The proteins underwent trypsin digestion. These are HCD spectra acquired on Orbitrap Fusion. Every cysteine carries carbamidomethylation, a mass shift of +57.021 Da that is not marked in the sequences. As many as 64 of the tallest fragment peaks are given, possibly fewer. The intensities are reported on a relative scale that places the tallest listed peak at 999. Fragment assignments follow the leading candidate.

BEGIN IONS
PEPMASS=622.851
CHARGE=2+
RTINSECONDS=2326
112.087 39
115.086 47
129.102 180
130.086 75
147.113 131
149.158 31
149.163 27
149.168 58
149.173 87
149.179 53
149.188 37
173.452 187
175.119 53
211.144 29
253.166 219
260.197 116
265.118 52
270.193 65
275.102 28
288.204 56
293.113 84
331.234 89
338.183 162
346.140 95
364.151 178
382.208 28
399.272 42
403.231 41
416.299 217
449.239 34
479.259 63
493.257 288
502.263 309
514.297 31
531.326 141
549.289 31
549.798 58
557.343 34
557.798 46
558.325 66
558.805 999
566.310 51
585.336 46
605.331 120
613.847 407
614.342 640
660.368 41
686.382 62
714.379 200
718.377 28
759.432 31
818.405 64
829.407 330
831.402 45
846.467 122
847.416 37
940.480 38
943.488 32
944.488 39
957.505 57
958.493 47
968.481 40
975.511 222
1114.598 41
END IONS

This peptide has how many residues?
Number of residues: 10.

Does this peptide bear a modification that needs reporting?
Nope.

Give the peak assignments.
147.11 (y1); 260.20 (y2); 416.30 (y3); 531.33 (y4); 660.37 (y5); 759.43 (y6); 846.47 (y7); 975.51 (y8); 566.31 (y9++); 270.19 (b2); 585.34 (b5); 714.38 (b6); 829.41 (b7); 493.26 (b8++); 549.80 (b9++); 129.10 (y1-H2O); 130.09 (y1-NH3); 399.27 (y3-NH3); 514.30 (y4-NH3); 957.51 (y8-H2O); 958.49 (y8-NH3); 479.26 (y8-H2O++); 557.80 (y9-NH3++); 253.17 (b2-NH3); 382.21 (b3-NH3); 968.48 (b8-NH3); 557.34 (a5); 686.38 (a6); 613.85 (parent-H2O++); 614.34 (parent-NH3++); 112.09 (Imm-R-NH3)

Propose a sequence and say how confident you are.
IRESVEDRIK
Estimated probability: 99%